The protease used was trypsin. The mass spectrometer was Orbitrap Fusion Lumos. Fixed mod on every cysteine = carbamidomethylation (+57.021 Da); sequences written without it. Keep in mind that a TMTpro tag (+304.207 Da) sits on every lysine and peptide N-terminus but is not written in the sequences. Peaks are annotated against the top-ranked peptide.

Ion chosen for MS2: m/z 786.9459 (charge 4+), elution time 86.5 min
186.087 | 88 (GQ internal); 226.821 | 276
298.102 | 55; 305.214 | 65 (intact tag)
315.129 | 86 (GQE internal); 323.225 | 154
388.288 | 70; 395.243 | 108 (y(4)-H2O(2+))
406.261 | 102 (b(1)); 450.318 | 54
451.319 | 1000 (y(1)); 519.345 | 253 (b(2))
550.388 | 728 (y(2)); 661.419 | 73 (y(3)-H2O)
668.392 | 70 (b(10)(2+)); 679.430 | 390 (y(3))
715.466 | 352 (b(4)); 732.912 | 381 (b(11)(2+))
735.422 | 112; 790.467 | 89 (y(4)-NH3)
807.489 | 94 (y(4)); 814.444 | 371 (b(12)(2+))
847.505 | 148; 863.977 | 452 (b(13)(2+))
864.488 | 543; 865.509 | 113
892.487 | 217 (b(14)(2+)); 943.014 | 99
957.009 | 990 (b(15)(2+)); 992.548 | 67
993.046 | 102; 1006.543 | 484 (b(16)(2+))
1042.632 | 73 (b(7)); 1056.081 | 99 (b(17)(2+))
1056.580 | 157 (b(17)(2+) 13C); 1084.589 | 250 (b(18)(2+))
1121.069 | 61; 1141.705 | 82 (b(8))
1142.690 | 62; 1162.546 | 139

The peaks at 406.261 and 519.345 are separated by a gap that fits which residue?
The difference is 113.084, which corresponds to leucine or isoleucine (L/I), residue mass 113.084.

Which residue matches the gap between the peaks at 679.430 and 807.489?
Measured gap 128.059 versus residue mass 128.059: a match to glutamine (Q).

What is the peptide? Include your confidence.
TIPVPMVVGHEYVGEVVGIGQEVK - 0.99

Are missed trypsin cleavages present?
No missed cleavages.